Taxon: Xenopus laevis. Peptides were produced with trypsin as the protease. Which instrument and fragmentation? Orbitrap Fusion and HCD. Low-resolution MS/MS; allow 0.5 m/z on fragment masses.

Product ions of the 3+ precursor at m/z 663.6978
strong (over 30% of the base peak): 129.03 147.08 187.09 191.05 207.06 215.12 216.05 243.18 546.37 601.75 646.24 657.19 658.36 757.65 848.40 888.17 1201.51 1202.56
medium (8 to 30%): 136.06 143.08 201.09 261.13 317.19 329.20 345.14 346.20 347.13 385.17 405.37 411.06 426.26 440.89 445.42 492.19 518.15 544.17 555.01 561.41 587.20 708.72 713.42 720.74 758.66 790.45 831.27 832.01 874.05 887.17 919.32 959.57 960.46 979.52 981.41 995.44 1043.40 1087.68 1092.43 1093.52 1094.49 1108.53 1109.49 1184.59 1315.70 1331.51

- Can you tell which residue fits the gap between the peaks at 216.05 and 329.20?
  They sit 113.15 apart, and that matches leucine or isoleucine (L/I) (residue mass 113.08).

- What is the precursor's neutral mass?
  1988.072 Da. Working: subtract the proton mass 1.00728 from the m/z, then multiply by 3.

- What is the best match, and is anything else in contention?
  SQLFAQLNQGENITKGLK
ID confidence: confident

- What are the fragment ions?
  [(129.03, "y1-H2O"), (147.08, "y1"), (216.05, "b2"), (243.18, "y2-NH3"), (317.19, "y3"), (329.20, "b3"), (445.42, "y4"), (544.17, "b10++ or y10++"), (546.37, "y5"), (601.75, "y11++"), (757.65, "y14++"), (831.27, "y15++"), (959.57, "y9"), (960.46, "y9 iso1"), (1087.68, "y10 or b10"), (1184.59, "y11-NH3"), (1201.51, "y11")]

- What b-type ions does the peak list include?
  b2 and b3.